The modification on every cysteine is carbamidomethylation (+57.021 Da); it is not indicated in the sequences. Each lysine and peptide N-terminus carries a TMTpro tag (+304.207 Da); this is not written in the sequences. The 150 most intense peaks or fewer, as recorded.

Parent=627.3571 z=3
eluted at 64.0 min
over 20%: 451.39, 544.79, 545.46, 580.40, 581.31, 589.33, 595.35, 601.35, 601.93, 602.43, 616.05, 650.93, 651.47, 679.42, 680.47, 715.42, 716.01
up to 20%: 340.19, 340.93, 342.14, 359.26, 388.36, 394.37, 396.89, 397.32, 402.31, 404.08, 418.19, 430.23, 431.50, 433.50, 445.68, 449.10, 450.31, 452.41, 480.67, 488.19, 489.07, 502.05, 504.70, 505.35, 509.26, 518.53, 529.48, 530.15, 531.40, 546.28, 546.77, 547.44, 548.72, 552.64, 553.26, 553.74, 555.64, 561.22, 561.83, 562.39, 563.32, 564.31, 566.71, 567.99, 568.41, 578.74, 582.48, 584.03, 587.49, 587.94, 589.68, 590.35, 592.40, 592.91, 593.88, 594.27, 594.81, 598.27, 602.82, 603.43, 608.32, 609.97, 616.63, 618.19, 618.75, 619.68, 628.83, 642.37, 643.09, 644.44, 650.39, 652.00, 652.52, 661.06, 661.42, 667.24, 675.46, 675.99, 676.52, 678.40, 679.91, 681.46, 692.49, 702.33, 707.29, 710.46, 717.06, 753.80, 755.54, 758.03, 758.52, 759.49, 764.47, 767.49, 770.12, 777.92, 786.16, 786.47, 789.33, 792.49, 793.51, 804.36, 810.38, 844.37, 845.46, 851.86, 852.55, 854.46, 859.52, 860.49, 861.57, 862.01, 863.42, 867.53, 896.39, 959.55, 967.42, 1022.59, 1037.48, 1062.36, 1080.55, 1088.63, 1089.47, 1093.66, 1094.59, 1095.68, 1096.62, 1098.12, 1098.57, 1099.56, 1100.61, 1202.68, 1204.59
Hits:
  QLPDSNEIVEK, 99%
Chemical formula: C70[13C]14H140N16[15N]4O27
Calculated monoisotopic mass: 1879.0548 Da
Precursor mass error: -2.8 ppm
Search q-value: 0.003
From protein: Prostaglandin G/H synthase 2 (PTGS2, P35354)
Residues: 156-166
Taxon: Homo sapiens
Order not fixed by the main ion series: Q1-D4
Peak annotations:
601.35  b8^2
580.40  y2
650.93  b9^2
451.39  y1
679.42  y3
544.79  b7^2
715.42  b10^2
581.31  y2 13C
452.41  y1 13C
1088.63  b7
561.83  y7^2
792.49  y4
845.46  b5
758.52  b4
959.55  b6

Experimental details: Sample source (organism): Homo sapiens. Sample details: material: cultured cells; mixed conditions: mesothelioma patient-derived cell lines 7T, 8T, 13T and healthy primary control cells. Protease for the digest: trypsin. Data were collected with CID fragmentation on Orbitrap Fusion Lumos. Low-resolution MS/MS; allow 0.5 m/z on fragment masses.